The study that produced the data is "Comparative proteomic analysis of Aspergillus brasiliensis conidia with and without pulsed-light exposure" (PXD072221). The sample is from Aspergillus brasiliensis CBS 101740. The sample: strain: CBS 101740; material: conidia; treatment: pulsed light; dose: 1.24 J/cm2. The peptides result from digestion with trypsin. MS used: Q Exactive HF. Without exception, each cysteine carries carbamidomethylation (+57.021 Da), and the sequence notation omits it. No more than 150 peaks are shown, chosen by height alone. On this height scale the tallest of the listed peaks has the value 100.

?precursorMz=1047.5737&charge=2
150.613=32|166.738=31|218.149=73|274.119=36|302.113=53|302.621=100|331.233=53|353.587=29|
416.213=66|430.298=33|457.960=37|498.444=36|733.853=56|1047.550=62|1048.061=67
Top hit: DWFSFAVQKLDEVVVIAK
Estimated probability: 90%
Modified residues: none; Formula: C100H152N22O27; Intensity explained: 40%; Bonds covered: 5 of 17; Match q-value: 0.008; From protein: 5-methyltetrahydropteroyltriglutamate--homocysteine S-methyltransferase (ASPBRDRAFT_31046, A0A1L9UI03); Species: Aspergillus brasiliensis; Neutral mass: 2093.133 Da; Residues whose order the peaks leave open: D1-W2, F3-E12, A17-K18
Assignments:
y2	218.15
y3	331.23
y4	430.30
b2	302.11
b12^2	733.85
a2	274.12